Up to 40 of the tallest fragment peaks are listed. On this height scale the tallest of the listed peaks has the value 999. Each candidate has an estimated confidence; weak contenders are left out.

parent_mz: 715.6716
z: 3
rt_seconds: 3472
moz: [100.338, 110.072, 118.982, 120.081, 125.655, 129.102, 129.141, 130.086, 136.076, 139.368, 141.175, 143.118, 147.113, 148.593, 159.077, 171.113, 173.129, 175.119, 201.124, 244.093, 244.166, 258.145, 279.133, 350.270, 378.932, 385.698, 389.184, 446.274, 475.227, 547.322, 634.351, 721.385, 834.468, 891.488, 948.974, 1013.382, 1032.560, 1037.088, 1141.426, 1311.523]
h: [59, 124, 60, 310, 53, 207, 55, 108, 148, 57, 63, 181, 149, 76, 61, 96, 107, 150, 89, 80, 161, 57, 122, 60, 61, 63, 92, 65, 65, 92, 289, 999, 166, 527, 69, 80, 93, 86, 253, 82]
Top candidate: AGAFC[Cysteinyl]LSEDAGLGISSTASLR (unlikely)
Measured neutral mass: 2143.993 Da
Peaks accounted for: 175.119 = y1 +R | 446.274 = y4 +ASL | 547.322 = y5 +T | 634.351 = y6 +S | 721.385 = y7 +S | 834.468 = y8 +I | 891.488 = y9 +G | 1013.382 = b9 | 1141.426 = b11 +AG | 1311.523 = b13 +LG | 143.118 = int(GL-CO) | 159.077 = int(AS) | 171.113 = int(GL) | 173.129 = int(LS-CO) | 201.124 = int(LS) | 244.093 = int(DAG) | 258.145 = int(GIS) | 120.081 = Imm-F

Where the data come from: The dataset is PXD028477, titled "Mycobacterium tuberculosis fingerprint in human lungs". Species listed for the study: Homo sapiens and Mycobacterium tuberculosis H37Rv. Digested with trypsin. Mass spectrometer: Q Exactive HF-X.